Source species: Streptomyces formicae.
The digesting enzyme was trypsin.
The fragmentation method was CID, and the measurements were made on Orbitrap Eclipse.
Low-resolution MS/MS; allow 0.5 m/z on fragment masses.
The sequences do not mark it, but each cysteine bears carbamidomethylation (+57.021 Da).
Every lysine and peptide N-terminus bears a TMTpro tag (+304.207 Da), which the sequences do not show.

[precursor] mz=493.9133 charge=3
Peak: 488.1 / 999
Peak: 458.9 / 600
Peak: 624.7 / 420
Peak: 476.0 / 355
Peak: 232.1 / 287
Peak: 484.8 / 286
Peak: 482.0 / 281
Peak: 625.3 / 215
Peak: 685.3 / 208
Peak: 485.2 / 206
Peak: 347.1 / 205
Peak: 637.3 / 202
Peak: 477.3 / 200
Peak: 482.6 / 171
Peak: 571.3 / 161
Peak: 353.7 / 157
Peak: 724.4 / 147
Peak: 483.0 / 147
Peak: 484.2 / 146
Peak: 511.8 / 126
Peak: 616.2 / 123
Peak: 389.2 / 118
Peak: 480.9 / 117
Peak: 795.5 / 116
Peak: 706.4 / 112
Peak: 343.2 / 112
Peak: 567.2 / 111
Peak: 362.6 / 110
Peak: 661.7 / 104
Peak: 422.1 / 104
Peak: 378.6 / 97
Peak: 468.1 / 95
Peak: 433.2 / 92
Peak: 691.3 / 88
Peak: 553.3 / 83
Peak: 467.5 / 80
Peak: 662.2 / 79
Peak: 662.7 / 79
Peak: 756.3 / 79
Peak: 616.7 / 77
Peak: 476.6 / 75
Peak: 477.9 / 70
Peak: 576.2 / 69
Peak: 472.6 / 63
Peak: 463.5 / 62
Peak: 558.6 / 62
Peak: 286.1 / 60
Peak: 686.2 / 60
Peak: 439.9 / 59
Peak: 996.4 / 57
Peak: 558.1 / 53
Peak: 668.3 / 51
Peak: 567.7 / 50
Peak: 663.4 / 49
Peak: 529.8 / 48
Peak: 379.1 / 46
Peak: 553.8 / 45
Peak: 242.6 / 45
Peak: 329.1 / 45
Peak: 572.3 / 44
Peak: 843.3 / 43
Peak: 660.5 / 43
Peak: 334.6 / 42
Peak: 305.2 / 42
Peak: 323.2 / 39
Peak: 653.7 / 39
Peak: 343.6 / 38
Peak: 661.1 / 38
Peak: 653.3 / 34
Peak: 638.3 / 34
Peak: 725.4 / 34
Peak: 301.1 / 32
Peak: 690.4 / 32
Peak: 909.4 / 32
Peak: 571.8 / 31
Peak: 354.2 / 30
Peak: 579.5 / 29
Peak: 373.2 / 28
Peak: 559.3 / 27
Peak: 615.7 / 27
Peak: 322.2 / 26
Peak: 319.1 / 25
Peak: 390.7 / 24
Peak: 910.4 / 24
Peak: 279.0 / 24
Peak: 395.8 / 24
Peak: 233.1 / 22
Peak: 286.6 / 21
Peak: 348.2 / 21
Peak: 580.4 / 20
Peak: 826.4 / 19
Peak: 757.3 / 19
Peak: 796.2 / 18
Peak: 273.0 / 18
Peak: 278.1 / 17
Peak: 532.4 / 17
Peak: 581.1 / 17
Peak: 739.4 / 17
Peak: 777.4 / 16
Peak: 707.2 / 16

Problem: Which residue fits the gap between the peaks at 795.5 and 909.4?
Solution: Observed difference: 113.9. Matching residue: asparagine (N). Residue mass: 114.0.

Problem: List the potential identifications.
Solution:
  GAGFSANSHDGR, 99%

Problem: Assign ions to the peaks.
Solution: 232.1 (y2), 347.1 (y3), 484.2 (y4), 571.3 (y5), 685.3 (y6), 343.2 (y6 2+), 756.3 (y7), 378.6 (y7 2+), 843.3 (y8), 422.1 (y8 2+), 433.2 (b2), 637.3 (b4), 724.4 (b5), 795.5 (b6), 909.4 (b7), 996.4 (b8), 567.2 (b9 2+), 624.7 (b10 2+), 653.3 (b11 2+), 329.1 (y3-H2O), 553.3 (y5-H2O), 706.4 (b5-H2O), 389.2 (b6-H2O 2+), 488.1 (parent-H2O 3+), 638.3 (b4 isotope), 686.2 (y6 isotope), 725.4 (b5 isotope), 757.3 (y7 isotope)

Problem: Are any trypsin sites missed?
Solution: None present.

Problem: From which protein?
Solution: NAD-specific glutamate dehydrogenase, large form (KY5_3163c, A0A291Q8Z4), residues 381 to 392.

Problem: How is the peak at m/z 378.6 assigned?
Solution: Peak at m/z 378.6, assigned y7 2+: the last 7 residues (ANSHDGR), charge 2+.

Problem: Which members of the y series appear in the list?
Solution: y2, y3, y4, y5, y6, y7 and y8.